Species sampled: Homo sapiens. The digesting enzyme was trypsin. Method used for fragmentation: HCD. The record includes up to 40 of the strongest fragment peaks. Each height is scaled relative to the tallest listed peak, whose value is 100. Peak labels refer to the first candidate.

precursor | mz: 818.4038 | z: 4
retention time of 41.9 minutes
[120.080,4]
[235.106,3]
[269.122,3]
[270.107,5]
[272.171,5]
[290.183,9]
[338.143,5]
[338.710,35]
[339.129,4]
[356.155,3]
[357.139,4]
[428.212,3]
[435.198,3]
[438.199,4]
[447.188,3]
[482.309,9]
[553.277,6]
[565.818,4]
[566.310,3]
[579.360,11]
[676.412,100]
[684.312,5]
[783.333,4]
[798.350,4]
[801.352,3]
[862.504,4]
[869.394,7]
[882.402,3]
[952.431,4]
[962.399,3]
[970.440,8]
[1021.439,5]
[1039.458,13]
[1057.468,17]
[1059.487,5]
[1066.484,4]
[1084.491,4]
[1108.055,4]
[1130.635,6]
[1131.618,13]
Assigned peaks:
y2 +PR: 272.171
y4 +PL: 482.309
y5 +P: 579.360
y5(2+): 290.183
y6 +P: 676.412
y6(2+): 338.710
y8 +SV: 862.504
y11 +PGN: 1130.635
y11(2+): 565.818
b5: 553.277
b6 +M: 684.312
b7 +N: 798.350
b8 +A: 869.394
b8(2+): 435.198
b9 +T: 970.440
b10 +S: 1057.468
b9-H2O: 952.431
b10-H2O: 1039.458
int(PGN): 269.122
int(PGNS): 356.155
Proposed peptide: THTNVMNATSPPAGSNGNSVTTPGNSVPPPLPR as its M+1 isotope (likely); else THTNVMNATSPPAGSN[+0.9840]GNSVTTPGNSVPPPLPR (unlikely)
From protein: WD repeat-containing protein 20 (WDR20, Q8TBZ3)
Taxon: Homo sapiens
Precursor neutral mass: 3269.586 Da (M+1 peak)